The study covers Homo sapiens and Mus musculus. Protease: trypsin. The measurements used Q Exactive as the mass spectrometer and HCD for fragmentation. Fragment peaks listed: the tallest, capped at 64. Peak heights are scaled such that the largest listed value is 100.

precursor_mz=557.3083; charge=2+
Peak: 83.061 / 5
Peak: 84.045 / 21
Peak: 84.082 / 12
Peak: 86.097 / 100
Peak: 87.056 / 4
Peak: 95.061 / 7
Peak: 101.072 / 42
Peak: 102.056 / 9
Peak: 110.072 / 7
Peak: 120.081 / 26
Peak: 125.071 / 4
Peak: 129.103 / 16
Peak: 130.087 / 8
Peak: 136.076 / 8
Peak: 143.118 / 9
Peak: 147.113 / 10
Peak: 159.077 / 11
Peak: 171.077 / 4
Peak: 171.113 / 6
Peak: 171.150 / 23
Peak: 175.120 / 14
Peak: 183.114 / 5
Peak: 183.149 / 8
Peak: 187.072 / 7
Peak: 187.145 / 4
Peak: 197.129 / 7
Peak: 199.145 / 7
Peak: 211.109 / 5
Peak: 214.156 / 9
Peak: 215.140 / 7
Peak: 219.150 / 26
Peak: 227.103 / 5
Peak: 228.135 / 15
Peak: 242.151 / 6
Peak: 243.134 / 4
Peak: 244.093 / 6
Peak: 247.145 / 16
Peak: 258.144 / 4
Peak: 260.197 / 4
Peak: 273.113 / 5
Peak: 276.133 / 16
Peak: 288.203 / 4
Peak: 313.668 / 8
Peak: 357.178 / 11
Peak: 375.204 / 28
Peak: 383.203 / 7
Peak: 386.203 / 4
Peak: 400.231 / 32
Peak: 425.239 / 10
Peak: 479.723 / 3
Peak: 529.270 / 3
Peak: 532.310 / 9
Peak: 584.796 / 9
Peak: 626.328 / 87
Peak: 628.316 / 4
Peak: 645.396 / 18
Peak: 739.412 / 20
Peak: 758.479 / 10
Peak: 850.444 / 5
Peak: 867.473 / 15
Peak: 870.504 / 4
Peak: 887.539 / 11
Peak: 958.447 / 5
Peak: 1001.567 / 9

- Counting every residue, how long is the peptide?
  It contains 10 residues.

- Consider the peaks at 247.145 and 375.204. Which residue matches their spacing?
  The gap equals 128.059 and corresponds to glutamine (Q), which has a residue mass of 128.059.

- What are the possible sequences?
  VFQLPEPGAR 0.99

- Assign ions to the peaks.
  84.05 E-H2O immonium, 86.10 L/I immonium, 101.07 Q immonium, 102.06 E immonium, 120.08 F immonium, 175.12 y1, 214.16 int QL-CO, 219.15 a2, 227.10 int PE, 242.15 int QL, 247.15 b2, 276.13 int FQ, 313.67 y6 2+, 375.20 b3, 383.20 y4-NH3, 400.23 y4, 529.27 y5, 626.33 y6, 739.41 y7, 850.44 b8-H2O, 867.47 y8

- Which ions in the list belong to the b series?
  b2 and b3.

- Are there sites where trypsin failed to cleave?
  The peptide contains none.

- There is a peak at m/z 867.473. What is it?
  You are looking at y8 at m/z 867.473, which corresponds to the last 8 residues (QLPEPGAR), charge 1+.